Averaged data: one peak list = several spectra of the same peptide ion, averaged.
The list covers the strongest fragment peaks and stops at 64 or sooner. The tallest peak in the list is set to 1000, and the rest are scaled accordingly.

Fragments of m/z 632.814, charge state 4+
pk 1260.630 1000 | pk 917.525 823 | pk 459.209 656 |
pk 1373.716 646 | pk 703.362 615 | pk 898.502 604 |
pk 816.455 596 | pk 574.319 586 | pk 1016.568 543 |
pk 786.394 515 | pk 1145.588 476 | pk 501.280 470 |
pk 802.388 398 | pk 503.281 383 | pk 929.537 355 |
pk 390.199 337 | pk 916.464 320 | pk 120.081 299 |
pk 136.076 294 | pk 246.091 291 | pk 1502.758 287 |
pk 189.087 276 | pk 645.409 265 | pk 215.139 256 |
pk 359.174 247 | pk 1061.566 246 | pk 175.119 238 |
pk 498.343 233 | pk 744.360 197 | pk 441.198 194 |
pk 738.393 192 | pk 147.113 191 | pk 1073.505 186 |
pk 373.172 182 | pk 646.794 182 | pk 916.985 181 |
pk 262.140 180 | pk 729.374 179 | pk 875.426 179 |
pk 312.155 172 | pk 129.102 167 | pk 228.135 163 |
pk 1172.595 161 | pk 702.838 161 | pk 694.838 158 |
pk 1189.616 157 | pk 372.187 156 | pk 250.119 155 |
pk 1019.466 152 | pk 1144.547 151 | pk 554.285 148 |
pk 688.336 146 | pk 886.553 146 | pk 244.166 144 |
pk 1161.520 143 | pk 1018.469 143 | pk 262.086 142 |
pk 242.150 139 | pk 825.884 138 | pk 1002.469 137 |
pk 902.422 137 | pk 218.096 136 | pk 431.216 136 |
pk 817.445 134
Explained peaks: 147.113 y1 +K | 262.140 y2 +D | 390.199 y3 +Q | 503.281 y4 +L | 574.319 y5 +A | 703.362 y6 +E | 816.455 y7 +L | 929.537 y8 +L | 1016.568 y9 +S | 1260.630 y11 +DE | 1373.716 y12 +L | 1502.758 y13 +E | 916.464 y16++ +SEL | 129.102 y1-H2O | 372.187 y3-H2O | 373.172 y3-NH3 | 459.209 int SELE | 120.081 imm. F | 817.445 y7 isotope
Rank 1: M[Oxidation]TVTTFSELELDESLLEALQDK [99%]
Molecular formula: C109H178N24O42S; Theoretical neutral mass: 2527.2251 Da; Backbone bonds with an ion: 13 of 21; Protein match: ATP-dependent RNA helicase SrmB (srmB, P21507); Protein positions: 1-22; Protein's organism: Escherichia coli

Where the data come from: The sample was obtained from Escherichia coli. Fragmentation by HCD.